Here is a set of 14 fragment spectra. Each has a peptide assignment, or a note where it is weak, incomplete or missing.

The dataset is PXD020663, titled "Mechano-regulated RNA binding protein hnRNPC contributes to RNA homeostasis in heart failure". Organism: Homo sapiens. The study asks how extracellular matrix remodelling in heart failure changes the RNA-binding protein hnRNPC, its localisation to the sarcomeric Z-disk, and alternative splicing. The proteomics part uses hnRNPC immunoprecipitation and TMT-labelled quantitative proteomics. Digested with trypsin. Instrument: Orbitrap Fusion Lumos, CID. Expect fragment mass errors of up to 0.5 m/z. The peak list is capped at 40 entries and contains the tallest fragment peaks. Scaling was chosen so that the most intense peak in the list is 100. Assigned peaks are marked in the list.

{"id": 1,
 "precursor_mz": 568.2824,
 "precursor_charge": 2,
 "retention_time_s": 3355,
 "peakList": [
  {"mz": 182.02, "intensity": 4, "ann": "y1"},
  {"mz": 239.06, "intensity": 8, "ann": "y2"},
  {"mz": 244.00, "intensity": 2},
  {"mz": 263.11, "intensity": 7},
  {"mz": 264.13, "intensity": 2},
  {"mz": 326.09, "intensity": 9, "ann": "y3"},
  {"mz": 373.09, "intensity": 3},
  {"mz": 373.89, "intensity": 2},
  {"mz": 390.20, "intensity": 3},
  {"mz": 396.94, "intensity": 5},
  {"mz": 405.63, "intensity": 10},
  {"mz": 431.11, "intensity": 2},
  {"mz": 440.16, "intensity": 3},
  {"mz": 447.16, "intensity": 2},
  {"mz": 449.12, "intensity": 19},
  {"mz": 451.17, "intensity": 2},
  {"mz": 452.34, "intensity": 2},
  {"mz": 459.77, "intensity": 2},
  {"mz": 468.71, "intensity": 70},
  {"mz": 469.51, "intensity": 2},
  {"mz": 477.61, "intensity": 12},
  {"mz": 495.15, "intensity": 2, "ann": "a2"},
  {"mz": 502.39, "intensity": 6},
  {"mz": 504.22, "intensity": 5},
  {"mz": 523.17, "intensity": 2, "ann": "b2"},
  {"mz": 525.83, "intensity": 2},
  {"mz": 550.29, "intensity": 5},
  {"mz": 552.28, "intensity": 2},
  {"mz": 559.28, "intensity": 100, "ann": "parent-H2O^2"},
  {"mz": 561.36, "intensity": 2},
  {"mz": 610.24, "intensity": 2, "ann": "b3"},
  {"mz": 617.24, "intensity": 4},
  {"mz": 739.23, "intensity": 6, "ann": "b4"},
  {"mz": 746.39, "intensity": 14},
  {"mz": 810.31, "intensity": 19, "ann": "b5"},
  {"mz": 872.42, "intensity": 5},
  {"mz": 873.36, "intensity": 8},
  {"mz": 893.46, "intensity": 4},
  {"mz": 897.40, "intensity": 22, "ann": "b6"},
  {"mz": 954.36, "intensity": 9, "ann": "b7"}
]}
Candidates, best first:
1. (+304.21)-FASEASGY (99%)
Theoretical neutral mass: 1134.5518 Da
Matched intensity: 47%

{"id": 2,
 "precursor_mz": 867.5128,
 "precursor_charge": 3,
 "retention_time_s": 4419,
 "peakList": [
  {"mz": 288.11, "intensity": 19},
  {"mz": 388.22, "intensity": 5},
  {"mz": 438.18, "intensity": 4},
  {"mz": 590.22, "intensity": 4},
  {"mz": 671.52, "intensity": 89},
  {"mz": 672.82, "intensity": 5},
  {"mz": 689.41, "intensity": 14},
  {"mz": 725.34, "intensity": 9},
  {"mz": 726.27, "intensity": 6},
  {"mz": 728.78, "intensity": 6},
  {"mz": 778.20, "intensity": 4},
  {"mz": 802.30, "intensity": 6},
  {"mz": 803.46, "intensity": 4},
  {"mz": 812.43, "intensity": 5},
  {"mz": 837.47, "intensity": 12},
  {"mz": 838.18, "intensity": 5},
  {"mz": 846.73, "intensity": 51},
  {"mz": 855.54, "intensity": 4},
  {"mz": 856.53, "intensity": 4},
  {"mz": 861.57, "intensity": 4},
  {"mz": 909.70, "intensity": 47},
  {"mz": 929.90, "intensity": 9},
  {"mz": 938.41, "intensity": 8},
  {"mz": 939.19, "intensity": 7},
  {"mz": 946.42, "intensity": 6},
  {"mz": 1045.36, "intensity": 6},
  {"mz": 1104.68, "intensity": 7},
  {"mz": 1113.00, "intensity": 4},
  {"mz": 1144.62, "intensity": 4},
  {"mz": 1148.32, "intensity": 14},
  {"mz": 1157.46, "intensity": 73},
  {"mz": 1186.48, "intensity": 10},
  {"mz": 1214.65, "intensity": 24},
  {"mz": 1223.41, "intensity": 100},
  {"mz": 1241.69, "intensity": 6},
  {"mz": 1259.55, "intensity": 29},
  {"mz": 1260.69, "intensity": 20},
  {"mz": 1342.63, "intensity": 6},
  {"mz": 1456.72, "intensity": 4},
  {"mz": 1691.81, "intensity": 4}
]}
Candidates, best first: unidentified

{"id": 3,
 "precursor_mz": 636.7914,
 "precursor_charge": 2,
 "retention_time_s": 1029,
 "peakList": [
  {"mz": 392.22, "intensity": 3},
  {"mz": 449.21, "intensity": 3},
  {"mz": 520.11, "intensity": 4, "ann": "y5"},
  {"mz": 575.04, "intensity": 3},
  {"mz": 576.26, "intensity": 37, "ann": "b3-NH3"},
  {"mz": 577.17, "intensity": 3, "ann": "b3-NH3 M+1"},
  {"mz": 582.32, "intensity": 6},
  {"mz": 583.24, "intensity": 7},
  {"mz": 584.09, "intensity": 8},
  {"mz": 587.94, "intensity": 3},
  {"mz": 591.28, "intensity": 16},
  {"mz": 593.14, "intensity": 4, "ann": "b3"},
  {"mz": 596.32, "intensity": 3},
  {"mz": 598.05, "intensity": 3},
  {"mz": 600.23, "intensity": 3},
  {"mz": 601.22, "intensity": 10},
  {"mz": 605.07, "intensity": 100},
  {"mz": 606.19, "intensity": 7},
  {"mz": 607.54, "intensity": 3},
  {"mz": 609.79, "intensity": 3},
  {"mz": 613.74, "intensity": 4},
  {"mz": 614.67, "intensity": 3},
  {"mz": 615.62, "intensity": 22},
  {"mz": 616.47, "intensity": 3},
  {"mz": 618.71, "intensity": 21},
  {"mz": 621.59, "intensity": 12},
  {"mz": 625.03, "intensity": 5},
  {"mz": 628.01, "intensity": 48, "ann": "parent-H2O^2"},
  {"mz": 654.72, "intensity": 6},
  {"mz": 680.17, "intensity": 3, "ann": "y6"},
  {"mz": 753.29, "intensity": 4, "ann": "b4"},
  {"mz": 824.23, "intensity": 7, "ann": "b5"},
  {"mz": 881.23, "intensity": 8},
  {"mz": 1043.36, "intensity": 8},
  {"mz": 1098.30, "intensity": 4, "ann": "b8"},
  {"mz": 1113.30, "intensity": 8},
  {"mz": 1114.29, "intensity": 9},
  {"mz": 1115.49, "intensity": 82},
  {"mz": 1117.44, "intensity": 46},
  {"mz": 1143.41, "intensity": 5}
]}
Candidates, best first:
1. (+304.21)-SSNC(+57.02)AGC(+57.02)GR (99%)
Theoretical neutral mass: 1271.5671 Da
Matched intensity: 21%

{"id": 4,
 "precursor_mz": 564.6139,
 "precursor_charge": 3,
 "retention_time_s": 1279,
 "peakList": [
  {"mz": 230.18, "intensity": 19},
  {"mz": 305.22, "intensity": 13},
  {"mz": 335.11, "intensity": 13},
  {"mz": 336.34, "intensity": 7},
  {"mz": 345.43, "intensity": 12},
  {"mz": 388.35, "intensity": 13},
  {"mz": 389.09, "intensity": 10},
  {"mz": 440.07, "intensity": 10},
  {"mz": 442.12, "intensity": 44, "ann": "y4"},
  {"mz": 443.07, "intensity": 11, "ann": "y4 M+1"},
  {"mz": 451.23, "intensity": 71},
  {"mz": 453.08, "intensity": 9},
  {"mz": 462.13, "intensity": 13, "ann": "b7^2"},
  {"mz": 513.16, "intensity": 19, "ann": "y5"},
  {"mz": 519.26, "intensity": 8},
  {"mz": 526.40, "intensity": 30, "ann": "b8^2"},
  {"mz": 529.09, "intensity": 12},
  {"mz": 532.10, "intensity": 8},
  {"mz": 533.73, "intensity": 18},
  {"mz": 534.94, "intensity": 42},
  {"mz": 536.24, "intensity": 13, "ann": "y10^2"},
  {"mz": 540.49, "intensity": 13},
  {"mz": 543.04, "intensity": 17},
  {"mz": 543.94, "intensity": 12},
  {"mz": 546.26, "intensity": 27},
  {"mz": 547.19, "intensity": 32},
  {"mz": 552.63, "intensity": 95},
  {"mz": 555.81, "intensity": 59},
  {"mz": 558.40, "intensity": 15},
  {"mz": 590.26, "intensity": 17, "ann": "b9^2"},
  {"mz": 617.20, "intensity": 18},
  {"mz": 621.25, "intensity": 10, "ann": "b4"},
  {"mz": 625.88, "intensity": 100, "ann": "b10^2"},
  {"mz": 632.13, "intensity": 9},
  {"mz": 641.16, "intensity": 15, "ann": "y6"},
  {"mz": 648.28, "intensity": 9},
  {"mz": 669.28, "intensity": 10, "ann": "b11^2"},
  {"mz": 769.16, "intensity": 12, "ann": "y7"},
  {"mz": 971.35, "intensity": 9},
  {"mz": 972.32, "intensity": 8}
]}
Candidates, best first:
1. (+304.21)-ASASSSQQQASQHA (90%)
Theoretical neutral mass: 1690.8195 Da
Matched intensity: 33%

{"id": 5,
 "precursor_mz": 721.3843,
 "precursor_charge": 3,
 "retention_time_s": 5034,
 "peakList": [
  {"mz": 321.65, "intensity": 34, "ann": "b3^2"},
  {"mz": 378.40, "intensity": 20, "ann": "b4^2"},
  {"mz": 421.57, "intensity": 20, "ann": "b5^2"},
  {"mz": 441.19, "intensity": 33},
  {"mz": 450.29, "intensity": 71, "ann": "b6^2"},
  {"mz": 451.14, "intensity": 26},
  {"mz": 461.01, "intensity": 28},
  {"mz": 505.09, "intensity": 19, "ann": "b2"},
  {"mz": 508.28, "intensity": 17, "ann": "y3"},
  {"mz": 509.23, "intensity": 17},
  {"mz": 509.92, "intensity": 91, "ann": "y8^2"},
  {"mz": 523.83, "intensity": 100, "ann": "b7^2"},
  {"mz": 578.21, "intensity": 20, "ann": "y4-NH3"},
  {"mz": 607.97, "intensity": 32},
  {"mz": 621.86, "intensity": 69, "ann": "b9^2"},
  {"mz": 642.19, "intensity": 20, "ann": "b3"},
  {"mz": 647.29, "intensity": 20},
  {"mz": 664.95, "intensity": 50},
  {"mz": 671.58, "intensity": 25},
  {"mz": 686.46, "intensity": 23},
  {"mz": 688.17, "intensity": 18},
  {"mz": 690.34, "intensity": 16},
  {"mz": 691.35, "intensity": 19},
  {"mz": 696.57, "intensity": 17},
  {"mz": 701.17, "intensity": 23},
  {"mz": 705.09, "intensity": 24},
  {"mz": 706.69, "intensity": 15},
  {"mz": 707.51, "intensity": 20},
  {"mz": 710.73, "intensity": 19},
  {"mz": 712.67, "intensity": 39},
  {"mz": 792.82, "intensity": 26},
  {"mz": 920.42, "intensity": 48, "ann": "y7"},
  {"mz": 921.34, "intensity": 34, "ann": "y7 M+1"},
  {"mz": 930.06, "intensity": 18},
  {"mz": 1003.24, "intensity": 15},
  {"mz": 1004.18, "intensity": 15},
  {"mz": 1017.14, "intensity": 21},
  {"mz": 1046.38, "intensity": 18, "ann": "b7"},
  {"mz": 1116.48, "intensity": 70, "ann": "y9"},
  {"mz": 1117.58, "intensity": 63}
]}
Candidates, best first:
1. (+304.21)-EAHISGFPVPEVSWFR (99%)
Theoretical neutral mass: 2161.1281 Da
Matched intensity: 51%

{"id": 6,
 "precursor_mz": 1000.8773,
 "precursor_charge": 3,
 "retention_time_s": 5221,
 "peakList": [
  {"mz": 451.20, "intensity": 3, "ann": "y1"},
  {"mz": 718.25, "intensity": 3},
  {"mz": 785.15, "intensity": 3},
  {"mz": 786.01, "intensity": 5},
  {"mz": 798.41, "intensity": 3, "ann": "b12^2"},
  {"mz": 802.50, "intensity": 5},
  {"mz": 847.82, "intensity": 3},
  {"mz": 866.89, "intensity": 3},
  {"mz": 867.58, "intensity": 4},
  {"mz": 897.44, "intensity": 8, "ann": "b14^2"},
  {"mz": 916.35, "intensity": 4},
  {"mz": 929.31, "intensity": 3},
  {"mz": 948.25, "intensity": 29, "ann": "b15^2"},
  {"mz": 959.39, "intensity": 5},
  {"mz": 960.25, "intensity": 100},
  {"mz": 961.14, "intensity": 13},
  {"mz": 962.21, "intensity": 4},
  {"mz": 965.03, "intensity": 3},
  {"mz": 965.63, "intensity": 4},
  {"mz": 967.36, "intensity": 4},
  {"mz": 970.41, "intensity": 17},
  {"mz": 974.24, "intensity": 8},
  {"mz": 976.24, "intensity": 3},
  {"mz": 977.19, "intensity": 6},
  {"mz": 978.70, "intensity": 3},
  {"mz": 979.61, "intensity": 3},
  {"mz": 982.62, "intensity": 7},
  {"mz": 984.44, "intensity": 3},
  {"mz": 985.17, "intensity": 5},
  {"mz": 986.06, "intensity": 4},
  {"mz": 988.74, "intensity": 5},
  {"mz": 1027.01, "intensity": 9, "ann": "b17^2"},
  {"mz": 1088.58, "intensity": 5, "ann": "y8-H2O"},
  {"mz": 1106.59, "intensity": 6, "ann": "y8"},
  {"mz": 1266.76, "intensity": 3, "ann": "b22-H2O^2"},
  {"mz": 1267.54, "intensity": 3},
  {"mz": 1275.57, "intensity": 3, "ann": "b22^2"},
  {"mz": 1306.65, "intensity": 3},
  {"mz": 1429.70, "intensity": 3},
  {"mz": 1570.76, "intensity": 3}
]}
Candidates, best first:
1. (+304.21)-TVTTGNPFALEC(+57.02)VVTGTPELSAK(+304.21) (60%)

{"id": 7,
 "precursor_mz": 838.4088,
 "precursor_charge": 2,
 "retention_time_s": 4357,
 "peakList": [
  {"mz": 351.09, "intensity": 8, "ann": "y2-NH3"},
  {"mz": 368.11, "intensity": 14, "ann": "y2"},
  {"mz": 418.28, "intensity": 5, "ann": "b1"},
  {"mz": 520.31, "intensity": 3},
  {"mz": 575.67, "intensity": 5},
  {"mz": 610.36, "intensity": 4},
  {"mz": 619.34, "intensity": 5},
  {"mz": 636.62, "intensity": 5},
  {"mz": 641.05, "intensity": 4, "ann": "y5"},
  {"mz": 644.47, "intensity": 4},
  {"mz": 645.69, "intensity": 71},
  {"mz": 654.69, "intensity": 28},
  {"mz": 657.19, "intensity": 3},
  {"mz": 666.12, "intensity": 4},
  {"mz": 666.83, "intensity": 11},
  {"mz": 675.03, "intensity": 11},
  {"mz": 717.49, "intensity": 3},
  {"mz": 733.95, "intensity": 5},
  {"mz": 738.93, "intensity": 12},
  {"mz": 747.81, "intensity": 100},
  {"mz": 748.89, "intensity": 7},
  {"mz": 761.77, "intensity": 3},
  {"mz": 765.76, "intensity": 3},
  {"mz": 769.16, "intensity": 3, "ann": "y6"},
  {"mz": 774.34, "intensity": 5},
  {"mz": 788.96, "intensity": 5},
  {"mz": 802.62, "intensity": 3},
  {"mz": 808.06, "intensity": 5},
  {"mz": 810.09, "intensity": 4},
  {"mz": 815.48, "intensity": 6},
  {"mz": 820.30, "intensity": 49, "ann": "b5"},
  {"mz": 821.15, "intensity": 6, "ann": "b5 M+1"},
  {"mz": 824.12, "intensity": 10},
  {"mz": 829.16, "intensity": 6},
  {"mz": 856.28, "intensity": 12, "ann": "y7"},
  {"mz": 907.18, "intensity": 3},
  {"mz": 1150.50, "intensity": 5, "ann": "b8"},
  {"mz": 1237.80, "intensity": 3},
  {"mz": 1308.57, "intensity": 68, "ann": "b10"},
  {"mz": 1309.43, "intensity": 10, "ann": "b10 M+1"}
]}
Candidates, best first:
1. (+304.21)-IDSTVSQDSAWY (99%)
Theoretical neutral mass: 1674.8062 Da
Matched intensity: 35%

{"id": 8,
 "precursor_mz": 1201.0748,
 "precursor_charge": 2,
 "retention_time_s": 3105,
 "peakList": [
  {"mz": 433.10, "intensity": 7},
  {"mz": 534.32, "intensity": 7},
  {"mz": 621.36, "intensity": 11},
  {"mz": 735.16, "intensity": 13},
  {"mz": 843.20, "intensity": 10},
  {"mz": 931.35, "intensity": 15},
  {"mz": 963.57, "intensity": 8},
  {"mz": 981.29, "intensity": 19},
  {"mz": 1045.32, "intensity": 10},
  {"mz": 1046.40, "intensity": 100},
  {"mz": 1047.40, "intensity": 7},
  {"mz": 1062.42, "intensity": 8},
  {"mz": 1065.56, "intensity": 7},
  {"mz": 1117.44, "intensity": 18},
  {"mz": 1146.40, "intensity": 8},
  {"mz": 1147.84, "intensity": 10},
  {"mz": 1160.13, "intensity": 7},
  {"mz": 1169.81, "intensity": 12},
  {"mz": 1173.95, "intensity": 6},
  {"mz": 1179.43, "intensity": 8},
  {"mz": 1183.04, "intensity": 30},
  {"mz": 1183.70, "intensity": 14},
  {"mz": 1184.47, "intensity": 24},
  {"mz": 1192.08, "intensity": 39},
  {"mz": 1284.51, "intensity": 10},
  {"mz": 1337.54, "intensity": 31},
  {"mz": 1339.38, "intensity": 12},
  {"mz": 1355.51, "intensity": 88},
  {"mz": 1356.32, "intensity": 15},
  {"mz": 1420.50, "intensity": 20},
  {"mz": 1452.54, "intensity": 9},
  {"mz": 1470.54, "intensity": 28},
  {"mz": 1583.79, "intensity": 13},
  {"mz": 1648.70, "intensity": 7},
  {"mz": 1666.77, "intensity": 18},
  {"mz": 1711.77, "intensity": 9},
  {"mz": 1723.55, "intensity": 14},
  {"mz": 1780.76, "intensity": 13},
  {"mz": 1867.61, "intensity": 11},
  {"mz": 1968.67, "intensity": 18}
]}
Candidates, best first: not identified

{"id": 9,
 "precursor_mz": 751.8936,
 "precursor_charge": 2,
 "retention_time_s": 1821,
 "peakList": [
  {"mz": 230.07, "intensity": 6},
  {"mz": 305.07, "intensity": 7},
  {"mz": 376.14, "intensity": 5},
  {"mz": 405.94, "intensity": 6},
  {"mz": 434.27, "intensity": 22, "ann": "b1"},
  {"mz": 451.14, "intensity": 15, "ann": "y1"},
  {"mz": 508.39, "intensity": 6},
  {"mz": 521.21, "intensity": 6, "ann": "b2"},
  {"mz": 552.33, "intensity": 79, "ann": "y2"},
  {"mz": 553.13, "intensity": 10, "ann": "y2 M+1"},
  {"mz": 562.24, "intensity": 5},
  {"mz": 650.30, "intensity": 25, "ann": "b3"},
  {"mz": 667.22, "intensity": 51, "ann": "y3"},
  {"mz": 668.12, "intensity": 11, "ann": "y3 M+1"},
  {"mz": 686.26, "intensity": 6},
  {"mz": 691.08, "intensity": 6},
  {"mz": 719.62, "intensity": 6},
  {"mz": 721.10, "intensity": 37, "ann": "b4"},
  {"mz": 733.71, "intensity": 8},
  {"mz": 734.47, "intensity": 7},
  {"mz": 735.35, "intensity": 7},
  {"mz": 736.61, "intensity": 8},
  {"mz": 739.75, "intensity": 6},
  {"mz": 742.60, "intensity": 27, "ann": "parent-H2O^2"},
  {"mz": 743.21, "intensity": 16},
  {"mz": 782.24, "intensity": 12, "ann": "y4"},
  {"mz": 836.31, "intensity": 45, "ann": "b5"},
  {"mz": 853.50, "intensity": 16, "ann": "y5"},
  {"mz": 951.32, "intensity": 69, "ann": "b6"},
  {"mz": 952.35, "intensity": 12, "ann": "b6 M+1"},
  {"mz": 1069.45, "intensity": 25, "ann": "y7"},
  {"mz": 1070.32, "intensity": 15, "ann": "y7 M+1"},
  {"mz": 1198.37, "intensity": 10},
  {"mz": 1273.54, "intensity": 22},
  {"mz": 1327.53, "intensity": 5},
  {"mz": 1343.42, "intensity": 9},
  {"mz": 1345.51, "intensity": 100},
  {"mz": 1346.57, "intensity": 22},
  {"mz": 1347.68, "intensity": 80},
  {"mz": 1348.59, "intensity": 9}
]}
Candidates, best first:
1. (+304.21)-ESEADN(+0.98)TK(+304.21) (99%)
Theoretical neutral mass: 1501.7757 Da
Matched intensity: 57%

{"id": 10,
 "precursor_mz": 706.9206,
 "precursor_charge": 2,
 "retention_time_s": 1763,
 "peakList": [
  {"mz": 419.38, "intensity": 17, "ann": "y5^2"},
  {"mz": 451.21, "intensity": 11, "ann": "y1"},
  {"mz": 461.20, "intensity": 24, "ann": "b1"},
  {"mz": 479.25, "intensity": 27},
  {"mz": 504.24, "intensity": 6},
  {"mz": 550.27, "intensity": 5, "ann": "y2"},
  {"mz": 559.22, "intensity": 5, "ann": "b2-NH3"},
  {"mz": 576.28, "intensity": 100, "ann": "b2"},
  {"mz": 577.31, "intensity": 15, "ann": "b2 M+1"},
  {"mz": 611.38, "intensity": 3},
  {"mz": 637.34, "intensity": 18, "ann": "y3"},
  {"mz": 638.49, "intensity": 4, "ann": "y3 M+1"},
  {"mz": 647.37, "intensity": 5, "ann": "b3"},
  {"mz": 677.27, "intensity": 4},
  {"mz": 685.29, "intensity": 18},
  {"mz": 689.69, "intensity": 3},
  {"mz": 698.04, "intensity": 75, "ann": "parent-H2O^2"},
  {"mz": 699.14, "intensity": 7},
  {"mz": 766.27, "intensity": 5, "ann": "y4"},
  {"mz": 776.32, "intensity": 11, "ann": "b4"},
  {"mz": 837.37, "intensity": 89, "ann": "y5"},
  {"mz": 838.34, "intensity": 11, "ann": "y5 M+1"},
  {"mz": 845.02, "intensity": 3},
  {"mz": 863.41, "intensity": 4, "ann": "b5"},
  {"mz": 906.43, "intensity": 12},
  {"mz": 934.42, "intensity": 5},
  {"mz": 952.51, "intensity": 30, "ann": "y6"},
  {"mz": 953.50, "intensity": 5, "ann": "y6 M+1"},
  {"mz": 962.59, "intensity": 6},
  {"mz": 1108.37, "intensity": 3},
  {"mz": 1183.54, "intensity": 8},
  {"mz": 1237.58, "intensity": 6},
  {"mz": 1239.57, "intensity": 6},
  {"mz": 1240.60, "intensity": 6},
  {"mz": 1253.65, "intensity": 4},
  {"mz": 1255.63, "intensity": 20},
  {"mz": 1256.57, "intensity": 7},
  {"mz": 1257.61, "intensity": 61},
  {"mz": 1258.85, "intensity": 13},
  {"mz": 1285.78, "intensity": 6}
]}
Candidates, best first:
1. (+304.21)-RN(+0.98)AESVK(+304.21) (99%)
Theoretical neutral mass: 1411.8280 Da
Matched intensity: 65%

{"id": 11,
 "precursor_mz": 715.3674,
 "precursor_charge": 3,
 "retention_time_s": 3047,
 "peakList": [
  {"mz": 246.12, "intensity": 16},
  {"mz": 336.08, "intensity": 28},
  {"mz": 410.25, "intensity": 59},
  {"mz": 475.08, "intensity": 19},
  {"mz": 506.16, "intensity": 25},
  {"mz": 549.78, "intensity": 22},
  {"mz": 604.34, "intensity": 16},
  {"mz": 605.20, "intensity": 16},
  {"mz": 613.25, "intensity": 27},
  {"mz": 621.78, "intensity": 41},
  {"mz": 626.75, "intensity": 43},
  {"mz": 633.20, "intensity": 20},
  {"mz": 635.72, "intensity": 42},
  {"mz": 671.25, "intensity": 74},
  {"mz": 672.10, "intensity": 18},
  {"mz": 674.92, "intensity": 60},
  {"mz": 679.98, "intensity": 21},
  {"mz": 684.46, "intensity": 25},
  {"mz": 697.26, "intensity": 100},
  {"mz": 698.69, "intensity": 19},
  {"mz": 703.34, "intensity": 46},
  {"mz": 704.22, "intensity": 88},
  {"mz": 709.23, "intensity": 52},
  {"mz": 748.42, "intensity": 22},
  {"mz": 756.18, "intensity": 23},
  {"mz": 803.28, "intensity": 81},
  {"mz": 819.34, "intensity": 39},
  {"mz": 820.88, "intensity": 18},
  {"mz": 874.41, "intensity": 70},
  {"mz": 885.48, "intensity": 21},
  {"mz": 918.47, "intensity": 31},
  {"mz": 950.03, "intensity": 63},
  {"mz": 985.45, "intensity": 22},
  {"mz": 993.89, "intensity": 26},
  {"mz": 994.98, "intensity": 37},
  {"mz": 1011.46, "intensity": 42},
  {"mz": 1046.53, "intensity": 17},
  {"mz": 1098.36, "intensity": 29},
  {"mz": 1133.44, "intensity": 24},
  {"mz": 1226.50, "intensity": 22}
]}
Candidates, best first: not identified

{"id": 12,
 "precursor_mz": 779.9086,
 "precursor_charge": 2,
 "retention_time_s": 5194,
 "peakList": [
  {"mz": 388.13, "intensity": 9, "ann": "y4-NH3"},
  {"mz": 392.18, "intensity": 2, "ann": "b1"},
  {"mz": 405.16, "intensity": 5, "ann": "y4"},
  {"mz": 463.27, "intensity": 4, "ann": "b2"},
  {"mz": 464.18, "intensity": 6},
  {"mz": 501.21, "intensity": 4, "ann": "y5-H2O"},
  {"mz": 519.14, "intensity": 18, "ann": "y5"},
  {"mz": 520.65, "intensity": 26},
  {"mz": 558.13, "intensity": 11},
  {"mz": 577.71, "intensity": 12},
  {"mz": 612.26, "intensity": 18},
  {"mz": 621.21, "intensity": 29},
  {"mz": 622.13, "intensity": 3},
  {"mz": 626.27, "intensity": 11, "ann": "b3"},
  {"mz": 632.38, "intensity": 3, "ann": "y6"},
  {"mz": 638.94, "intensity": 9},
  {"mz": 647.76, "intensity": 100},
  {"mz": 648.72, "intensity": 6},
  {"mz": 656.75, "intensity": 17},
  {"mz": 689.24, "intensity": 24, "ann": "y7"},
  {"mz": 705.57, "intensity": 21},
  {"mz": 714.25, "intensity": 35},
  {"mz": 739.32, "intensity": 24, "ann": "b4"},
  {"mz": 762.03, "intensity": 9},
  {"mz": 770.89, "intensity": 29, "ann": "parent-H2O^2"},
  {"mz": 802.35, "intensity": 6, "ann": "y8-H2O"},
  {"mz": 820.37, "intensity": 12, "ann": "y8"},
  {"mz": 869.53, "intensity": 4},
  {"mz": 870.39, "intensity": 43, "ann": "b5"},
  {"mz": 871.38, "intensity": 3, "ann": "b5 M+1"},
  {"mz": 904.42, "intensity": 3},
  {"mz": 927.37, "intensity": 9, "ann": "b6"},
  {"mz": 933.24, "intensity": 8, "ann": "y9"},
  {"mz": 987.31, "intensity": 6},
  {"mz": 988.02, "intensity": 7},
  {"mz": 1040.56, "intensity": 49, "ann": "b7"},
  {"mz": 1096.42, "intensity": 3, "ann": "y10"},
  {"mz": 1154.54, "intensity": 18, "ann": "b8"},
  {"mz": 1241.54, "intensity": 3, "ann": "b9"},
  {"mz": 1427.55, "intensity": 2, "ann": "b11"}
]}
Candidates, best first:
1. (+304.21)-SAYLMGLNSADL (99%)
Theoretical neutral mass: 1557.8033 Da
Matched intensity: 48%

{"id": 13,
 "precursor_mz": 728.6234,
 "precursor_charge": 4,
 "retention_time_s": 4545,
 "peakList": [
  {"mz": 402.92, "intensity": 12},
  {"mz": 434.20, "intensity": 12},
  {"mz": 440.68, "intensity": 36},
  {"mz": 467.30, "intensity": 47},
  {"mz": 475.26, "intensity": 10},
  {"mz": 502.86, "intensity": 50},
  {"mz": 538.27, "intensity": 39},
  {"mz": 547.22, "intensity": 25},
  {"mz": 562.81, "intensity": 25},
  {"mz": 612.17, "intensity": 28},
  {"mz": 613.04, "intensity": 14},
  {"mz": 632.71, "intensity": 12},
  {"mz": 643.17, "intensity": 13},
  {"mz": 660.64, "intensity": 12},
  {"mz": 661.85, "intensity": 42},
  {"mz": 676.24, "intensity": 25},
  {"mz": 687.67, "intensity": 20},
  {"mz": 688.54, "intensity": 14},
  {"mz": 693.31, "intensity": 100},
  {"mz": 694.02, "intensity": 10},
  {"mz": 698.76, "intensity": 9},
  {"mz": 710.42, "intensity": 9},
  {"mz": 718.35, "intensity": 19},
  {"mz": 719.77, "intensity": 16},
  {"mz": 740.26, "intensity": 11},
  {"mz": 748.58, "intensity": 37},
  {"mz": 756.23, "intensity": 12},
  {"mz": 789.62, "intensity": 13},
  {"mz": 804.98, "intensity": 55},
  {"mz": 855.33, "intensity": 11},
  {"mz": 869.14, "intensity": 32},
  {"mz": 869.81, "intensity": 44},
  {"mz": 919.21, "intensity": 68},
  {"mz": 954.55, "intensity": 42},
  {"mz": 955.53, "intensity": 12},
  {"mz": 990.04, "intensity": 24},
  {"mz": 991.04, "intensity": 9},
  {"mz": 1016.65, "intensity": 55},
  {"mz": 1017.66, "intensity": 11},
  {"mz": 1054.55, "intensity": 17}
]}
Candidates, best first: unidentified

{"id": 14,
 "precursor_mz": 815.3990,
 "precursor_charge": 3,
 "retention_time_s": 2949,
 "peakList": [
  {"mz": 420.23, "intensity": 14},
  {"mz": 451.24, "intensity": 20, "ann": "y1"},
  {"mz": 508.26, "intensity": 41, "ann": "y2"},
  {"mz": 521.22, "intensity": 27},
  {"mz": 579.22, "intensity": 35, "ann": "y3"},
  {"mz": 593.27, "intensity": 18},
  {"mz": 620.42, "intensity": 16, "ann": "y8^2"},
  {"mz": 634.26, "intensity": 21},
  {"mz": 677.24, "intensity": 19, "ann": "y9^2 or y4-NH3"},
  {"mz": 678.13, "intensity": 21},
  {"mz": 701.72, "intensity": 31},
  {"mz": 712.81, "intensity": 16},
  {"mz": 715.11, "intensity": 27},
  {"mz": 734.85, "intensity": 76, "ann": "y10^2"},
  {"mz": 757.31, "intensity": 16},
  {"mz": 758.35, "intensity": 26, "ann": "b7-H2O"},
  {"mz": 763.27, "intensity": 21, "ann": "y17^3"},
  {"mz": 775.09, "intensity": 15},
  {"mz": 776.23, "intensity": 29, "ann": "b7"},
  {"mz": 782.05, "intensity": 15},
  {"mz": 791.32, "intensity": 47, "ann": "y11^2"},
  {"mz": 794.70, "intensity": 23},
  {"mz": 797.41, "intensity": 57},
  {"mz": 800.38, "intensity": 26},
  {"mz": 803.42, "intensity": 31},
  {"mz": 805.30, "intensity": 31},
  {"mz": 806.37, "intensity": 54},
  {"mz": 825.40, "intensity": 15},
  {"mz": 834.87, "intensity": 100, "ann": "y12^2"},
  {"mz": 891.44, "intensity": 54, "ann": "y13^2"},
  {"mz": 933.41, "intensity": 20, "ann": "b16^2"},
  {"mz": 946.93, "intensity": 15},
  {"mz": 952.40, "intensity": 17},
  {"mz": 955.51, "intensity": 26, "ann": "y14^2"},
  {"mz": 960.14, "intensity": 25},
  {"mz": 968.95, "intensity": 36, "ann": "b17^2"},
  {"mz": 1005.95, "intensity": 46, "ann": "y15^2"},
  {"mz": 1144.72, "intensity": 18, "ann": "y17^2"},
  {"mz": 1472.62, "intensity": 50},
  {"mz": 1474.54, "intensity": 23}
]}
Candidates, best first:
1. GVNYTQLSIDNC(+57.02)DRNDAGK(+304.21) (99%)
Theoretical neutral mass: 2443.1722 Da
Matched intensity: 52%